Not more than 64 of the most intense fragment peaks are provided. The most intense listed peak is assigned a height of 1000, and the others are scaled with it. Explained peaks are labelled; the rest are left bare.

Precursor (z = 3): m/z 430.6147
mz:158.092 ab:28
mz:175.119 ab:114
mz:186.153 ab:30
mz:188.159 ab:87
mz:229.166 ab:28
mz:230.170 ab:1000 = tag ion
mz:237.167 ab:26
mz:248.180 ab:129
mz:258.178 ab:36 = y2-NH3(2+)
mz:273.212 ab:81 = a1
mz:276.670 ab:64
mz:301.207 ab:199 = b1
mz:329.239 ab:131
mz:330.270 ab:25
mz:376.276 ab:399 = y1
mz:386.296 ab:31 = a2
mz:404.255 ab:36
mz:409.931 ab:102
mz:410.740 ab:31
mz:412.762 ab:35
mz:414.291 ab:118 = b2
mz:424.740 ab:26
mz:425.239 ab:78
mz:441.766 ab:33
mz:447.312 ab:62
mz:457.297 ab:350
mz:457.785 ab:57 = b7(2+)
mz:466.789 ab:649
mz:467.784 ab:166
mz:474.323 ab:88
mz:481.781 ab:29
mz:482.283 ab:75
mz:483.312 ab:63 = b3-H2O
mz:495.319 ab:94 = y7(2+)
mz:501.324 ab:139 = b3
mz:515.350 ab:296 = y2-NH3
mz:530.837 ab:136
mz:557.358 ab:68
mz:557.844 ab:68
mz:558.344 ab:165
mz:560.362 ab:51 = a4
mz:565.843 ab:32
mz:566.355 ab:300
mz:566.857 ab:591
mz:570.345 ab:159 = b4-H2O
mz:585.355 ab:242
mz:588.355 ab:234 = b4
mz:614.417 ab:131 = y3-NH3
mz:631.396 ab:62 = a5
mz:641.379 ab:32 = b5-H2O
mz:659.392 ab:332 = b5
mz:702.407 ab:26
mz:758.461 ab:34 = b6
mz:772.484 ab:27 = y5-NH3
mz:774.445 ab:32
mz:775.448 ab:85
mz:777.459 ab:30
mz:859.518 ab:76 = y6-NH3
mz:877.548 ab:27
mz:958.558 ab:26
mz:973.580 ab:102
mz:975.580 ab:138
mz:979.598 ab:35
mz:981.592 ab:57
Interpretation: (tmt)-AISSAVRK(tmt) (prob. 99%)
Modified residues: a TMT 6/10/11-plex tag on the N-terminus and a TMT 6/10/11-plex tag on K8
Theoretical neutral mass: 1288.8233 Da
Matched intensity: 44%
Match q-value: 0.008
Order not shown by the fragments: none

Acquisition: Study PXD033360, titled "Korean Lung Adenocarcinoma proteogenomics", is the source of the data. The specimen is from Homo sapiens. The sample: material: lung tissue; clinical group: never-smoker lung adenocarcinoma without EGFR or ALK alteration; extract: tryptic peptides, high-pH reversed-phase fraction, global proteome; fraction: 19. Proteins were subjected to digestion with trypsin. Run on Q Exactive, fragmented with HCD.